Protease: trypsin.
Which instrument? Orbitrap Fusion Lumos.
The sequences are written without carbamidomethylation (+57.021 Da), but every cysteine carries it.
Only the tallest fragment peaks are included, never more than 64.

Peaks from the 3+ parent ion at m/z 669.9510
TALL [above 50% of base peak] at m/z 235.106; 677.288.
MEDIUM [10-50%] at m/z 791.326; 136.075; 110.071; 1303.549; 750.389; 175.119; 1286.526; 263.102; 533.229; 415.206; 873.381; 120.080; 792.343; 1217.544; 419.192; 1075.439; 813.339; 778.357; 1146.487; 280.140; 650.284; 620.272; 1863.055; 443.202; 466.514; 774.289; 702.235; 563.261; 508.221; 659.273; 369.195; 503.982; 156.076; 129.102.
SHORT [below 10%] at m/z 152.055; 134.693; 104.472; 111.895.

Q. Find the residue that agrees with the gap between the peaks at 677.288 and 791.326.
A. With a residue mass of 114.043, asparagine (N) matches the gap of 114.038.

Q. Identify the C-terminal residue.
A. Residue: arginine (R).

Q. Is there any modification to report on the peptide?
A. No, there is none to report.

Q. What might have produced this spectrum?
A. DFYAAHPSADAANGSNEDR
Confidence: near certain
Also possible: n/a

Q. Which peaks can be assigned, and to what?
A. Imm-H (110.071); Imm-F (120.080); Imm-Y (136.075); y1 (175.119); a2 (235.106); b2 (263.102); internal AAH (280.140); y3 (419.192); internal YAAH (443.202); y4 (533.229); y5 (620.272); y6-18 (659.273); y6 (677.288); y7-17 (774.289); y7 (791.326); y17(2+) (873.381); b10 (1075.439); b11 (1146.487); b12 (1217.544); y13-17 (1286.526); y13 (1303.549)